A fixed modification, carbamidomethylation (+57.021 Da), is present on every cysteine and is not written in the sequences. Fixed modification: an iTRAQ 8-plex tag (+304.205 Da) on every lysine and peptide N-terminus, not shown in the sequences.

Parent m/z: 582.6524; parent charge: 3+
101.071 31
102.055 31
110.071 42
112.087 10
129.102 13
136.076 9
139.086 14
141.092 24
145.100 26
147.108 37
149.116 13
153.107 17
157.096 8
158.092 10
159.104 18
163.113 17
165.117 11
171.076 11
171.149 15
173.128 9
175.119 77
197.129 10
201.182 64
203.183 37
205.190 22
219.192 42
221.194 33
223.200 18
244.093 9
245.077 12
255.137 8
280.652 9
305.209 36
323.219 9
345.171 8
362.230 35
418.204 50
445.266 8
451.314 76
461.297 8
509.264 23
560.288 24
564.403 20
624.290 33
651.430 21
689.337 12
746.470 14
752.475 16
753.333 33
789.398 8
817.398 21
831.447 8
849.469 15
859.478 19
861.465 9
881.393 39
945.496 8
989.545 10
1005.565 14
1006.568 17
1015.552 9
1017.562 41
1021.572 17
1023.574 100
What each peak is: y1 = 451.31, y2 = 564.40, y3 = 651.43, y4 = 752.48, b1 = 362.23, b2 = 509.26, b3 = 624.29, b4 = 753.33, b5 = 881.39, b2-CH4SO = 445.27, b4-CH4SO = 689.34, imm Q = 101.07, imm E = 102.06, tag ion = 305.21
Putative IDs: {"GM(ox)DEQLTSLK": "secure"}
PTMs: oxidation on M2
Elemental formula: C60[13C]14H128N18[15N]2O25S
Calculated mass: 1744.9491 Da
Precursor mass error: -7.8 ppm
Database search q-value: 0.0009
Order not shown by the fragments: none

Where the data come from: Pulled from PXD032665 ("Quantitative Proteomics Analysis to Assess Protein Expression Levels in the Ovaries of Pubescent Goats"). The biological material was derived from Capra hircus. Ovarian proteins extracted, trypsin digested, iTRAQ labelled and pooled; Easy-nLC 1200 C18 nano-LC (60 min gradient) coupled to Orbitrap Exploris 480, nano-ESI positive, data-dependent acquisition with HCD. Sample conditions: strain: Anhui white goat; material: ovary; itraq mix: prepubertal and pubertal ovaries. The sample was digested using trypsin.